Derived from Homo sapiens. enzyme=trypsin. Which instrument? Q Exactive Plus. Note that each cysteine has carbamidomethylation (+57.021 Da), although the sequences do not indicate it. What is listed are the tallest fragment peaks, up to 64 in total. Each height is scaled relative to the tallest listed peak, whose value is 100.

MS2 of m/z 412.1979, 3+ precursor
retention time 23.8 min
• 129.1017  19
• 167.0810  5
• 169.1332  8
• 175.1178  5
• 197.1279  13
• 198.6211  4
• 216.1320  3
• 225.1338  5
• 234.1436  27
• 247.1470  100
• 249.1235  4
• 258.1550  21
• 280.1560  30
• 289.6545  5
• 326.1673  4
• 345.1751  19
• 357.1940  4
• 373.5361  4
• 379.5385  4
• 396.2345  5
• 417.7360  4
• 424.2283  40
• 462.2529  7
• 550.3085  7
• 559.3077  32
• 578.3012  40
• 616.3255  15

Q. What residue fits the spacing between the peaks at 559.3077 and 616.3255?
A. The match is glycine (G): gap 57.0178, residue mass 57.0215.

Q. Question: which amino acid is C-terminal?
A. That is lysine (K).

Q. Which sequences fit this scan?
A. RTPS[Phospho]PGPVESK (95%)

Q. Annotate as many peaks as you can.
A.
- y1-H2O, 129.1017
- int. PV-CO, 169.1332
- int. PV, 197.1279
- y2-H2O, 216.1320
- y2, 234.1436
- b2, 258.1550
- y5++, 280.1560
- b6-H3PO4++, 289.6545
- int. PVE, 326.1673
- y3-H2O, 345.1751
- y7++, 357.1940
- p-H3PO4+++, 379.5385
- b4-H3PO4, 424.2283
- y4, 462.2529
- y5, 559.3077
- b6-H3PO4, 578.3012
- y6, 616.3255

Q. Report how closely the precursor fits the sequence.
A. The mass error is -2.9 ppm, as the calculated m/z is 412.1991.

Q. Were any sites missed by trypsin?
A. Cleavage did not occur after R1; the total is 1.